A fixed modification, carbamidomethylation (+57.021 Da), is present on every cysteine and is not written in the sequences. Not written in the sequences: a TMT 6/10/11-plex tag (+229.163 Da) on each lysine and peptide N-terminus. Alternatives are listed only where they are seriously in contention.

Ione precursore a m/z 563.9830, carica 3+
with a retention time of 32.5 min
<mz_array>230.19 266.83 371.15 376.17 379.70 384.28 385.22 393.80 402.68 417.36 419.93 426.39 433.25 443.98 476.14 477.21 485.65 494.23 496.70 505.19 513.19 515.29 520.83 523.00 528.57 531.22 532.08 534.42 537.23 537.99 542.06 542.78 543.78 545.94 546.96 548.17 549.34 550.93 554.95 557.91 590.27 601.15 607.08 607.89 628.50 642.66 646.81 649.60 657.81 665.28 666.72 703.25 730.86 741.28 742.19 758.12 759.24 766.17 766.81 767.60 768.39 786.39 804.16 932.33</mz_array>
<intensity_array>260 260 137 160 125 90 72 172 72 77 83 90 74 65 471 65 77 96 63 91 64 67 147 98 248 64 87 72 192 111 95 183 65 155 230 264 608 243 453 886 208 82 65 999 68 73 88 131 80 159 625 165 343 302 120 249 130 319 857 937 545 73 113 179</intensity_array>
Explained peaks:
m/z 266.83: y2^2+
m/z 376.17: y1
m/z 379.70: y4^2+
m/z 393.80: b5-H2O^2+
m/z 402.68: b5^2+
m/z 476.14: b2
m/z 477.21: b2 iso1
m/z 494.23: y6^2+
m/z 550.93: y7^2+
m/z 557.91: precursor-H2O^3+
m/z 590.27: b3
m/z 607.89: y8^2+
m/z 657.81: b9^2+
m/z 665.28: y9^2+
m/z 703.25: b4
m/z 786.39: b5-H2O
m/z 932.33: b6
Suggested sequence: MDNITQPERK
P(correct): 0.99
Chemical formula: C66[13C]8H126N18[15N]2O22S | Monoisotopic mass: 1688.9285 Da | Precursor mass error: -0.8 ppm | Cleavages seen: 8 of 9 | Taxon: Mus musculus | Observed mass: 1688.927 Da | Stretches of unproven order: P7-E8

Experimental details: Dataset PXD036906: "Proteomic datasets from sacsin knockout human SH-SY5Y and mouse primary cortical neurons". The origin of the sample is Mus musculus. Proteins were subjected to digestion with trypsin. Fragmentation | CID. Fragment masses are of low resolution, good to about 0.5 m/z.